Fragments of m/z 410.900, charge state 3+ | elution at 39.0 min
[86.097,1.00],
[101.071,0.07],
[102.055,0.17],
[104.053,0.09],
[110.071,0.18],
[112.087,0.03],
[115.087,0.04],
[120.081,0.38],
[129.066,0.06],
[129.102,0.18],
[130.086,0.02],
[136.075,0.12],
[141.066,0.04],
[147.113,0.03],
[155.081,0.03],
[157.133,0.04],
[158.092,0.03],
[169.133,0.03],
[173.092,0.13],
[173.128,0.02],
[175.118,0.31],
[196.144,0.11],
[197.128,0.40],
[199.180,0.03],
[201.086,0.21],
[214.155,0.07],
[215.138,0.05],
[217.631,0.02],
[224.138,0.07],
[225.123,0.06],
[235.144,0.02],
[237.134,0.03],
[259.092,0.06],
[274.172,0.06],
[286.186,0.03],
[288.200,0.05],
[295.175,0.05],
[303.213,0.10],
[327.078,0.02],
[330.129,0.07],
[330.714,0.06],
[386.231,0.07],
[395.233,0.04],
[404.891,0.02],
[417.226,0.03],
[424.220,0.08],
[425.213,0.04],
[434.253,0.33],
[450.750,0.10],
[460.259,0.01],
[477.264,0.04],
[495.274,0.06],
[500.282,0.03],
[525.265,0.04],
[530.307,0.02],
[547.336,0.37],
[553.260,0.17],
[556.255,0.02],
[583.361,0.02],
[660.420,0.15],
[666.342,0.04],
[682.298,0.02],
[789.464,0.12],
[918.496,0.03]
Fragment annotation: y1 (175.118), y2 (303.213), y3 (434.253), y3^2+ (217.631), y4 (547.336), y4^2+ (274.172), y5 (660.420), y5^2+ (330.714), y6 (789.464), y6^2+ (395.233), y7 (918.496), y8^2+ (495.274), y1-NH3 (158.092), y2-NH3 (286.186), y3-NH3 (417.226), y4-NH3 (530.307), y6-H2O^2+ (386.231), y7-H2O^2+ (450.750), b2-H2O (224.138), b2-NH3 (225.123), b3-H2O (295.175), b4-H2O (424.220), b5-H2O (553.260), b6-H2O (666.342), a1 (101.071), a2 (214.155), internal-AE-CO (173.092), internal-AE (201.086), internal-EE (259.092), internal-AEE (330.129), immonium L/I (86.097), immonium E (102.055), immonium M (104.053), immonium R-NH3 (112.087)
Assignment: QLAEEILMKR (very strong)
Elemental formula: C53H95N15O16S

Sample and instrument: The material is from Homo sapiens. Sample conditions: clinical group: rheumatoid arthritis; material: CD4+ T cells; treatment: tocilizumab; time: 4 months; method: LC-MS/MS Q Exactive. enzyme=trypsin. The method of fragmentation was HCD.